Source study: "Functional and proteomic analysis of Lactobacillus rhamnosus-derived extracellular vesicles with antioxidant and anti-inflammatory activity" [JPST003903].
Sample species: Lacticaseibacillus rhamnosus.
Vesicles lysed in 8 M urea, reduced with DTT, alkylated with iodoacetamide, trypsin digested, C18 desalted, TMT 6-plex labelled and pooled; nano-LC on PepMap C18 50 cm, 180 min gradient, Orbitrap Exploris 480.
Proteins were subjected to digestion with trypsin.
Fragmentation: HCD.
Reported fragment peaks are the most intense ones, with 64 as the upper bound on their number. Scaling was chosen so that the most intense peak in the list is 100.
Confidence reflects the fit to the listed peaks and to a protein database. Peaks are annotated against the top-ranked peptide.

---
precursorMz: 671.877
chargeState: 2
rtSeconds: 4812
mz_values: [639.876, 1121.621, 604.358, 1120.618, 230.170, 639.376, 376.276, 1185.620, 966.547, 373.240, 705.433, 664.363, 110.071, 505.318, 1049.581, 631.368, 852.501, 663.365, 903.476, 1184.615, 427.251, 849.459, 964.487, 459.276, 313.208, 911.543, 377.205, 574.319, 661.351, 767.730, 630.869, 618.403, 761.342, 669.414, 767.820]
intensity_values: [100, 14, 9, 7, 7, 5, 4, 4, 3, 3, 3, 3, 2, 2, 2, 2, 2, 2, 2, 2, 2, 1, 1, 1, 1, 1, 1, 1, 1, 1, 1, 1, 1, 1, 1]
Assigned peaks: y1 (376.276), y2 (505.318), y3 (618.403), y4 (705.433), y5 (852.501), y6 (966.547), b1 (377.205), b2-64 (427.251), b3-64 (574.319), b4-64 (661.351), b6-64 (903.476), prec-64(2+) (639.876), prec-17(2+) (663.365), whole tag (230.170)
Match: (tmt)-M(ox)NFSLEK(tmt) (fairly high, 90%)
Chemical formula: C54[13C]8H101N11[15N]2O17S
Monoisotopic mass: 1341.7368 Da
Cleavages seen: 6 of 6
Protein match: Tyrosine-protein kinase CpsD (wze, Q58Z10)
Precursor neutral mass: 1341.739 Da
Apparently also in the isolation window: (tmt)-TQPILEHDSVAFQAAR (3+, m/z 671.36): b2 (459.276), b4 (669.414), y8 (849.459), b6 (911.543), y9 (964.487)